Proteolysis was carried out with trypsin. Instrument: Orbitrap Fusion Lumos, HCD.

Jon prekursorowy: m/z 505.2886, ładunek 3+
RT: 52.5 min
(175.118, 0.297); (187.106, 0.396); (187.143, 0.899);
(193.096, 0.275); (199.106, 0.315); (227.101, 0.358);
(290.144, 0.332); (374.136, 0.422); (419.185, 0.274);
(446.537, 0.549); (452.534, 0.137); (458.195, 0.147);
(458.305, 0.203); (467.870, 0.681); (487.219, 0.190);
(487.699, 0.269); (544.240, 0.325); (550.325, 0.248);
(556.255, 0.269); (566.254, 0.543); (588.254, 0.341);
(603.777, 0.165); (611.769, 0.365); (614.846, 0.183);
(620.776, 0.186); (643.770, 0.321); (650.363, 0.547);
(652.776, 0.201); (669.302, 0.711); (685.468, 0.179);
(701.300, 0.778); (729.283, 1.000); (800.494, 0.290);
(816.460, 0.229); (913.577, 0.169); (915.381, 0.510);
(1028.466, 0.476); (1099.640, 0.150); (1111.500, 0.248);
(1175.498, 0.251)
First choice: TIAEGELDKVVLAR
Conf.: 99%
Molecular formula: C66H116N18O22
Monoisotopic mass: 1512.8512 Da
Mass error: -4.7 ppm
Intensity explained: 22%
Backbone bonds with an ion: 8 of 13
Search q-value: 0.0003
Matched peaks: 175.118 (y1), 458.305 (y4), 685.468 (y6), 800.494 (y7), 913.577 (y8), 1099.640 (y10), 550.325 (y10²⁺), 614.846 (y11²⁺), 650.363 (y12²⁺), 187.143 (a2)